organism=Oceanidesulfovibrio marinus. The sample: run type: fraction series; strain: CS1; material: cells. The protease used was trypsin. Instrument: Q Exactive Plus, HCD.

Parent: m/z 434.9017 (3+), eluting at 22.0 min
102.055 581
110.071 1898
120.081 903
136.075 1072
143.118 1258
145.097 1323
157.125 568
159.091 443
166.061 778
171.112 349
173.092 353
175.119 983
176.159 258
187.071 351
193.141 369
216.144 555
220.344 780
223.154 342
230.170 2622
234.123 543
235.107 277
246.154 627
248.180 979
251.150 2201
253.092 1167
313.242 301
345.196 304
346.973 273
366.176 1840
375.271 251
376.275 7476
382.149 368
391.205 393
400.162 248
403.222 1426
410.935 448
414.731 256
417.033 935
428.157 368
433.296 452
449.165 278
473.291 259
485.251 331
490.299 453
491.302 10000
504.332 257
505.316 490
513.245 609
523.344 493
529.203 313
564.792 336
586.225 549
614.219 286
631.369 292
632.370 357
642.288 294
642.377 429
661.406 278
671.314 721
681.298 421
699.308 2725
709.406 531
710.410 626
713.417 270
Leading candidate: IHDFEGIDK[+229.1629] (99%)
PTMs: a TMT 6/10/11-plex tag on K9
Molecular formula: C56[13C]4H92N13[15N]O18
Calculated mass: 1301.6819 Da
Matched intensity: 65%
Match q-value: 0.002
Protein: Iron-containing alcohol dehydrogenase (DQK91_21595, A0A6P1Z9T4)
Taxon: Oceanidesulfovibrio marinus
Residues whose order the peaks leave open: I1-H2
Annotation:
102.055  E immonium
110.071  H immonium
120.081  F immonium
143.118  int GI-28
171.112  int GI
187.071  int EG
223.154  a2
230.170  whole tag
246.154  y2(2+)
251.150  b2
253.092  int HD
366.176  b3
376.275  y1
400.162  int HDF
449.165  int DFEG
473.291  y2-18
485.251  a4
491.302  y2
513.245  b4
529.203  int HDFE
642.288  b5
661.406  y4
671.314  a6
681.298  b6-18
699.308  b6